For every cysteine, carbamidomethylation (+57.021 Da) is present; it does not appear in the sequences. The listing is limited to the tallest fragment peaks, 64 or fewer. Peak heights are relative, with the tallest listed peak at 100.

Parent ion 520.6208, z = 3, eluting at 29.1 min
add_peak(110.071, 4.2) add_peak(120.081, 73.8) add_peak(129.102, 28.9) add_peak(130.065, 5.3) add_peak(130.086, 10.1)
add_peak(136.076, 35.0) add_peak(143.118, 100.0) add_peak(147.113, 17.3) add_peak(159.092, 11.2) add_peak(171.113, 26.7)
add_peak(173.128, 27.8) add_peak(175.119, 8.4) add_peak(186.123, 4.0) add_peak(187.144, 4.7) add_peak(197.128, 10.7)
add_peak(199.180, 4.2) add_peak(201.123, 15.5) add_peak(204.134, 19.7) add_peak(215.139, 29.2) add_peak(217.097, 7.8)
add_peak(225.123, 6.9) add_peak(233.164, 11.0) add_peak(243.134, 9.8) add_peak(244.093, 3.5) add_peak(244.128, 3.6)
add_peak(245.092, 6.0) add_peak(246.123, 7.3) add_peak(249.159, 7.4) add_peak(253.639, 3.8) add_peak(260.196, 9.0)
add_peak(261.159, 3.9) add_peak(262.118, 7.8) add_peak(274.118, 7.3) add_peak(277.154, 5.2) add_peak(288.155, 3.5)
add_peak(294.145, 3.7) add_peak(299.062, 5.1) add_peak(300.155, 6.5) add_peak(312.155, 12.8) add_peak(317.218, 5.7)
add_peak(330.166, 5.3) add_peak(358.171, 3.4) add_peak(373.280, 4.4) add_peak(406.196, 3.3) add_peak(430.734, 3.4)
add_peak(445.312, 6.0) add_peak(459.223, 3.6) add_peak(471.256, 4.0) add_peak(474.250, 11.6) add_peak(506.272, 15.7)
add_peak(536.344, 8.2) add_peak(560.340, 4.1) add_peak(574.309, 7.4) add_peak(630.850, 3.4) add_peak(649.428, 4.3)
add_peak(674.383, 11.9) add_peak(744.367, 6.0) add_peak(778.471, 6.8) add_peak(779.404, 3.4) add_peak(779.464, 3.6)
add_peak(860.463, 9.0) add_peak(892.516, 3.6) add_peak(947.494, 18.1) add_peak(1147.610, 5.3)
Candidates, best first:
- GIELSLSWNDKIGK, probability 99%
Elemental formula: C70H114N18O22
Calculated monoisotopic mass: 1558.8355 Da
Mass error: +3.2 ppm
Cleavages seen: 11 of 13
Neutral mass: 1558.841 Da
Residues whose order the peaks leave open: G1-I2, S5-L6
Fragment ions:
a2 143.118
y1-H2O 129.102
b2 171.113
y2 204.134
y8 947.494
y1 147.113
int ELS-H2O 312.155
y6 674.383
y8++ 474.250
immonium W 159.092
y1-NH3 130.086
y7 860.463
y10++ 574.309
b3 300.155
y4 445.312
y3 317.218
y10 1147.610
int ELS 330.166
y5 560.340
y2-H2O 186.123
int NDKI 471.256
int SLS 288.155
y11++ 630.850
int NDK 358.171
y7++ 430.734
Another precursor seems to contribute: FNEIYLLK [z=2] - y2 260.196, b2 262.118, y3 373.280, y4 536.344, y5 649.428, y6 778.471, y7 892.516

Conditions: Digestion enzyme: trypsin. MS/MS on Q Exactive, fragmentation by HCD.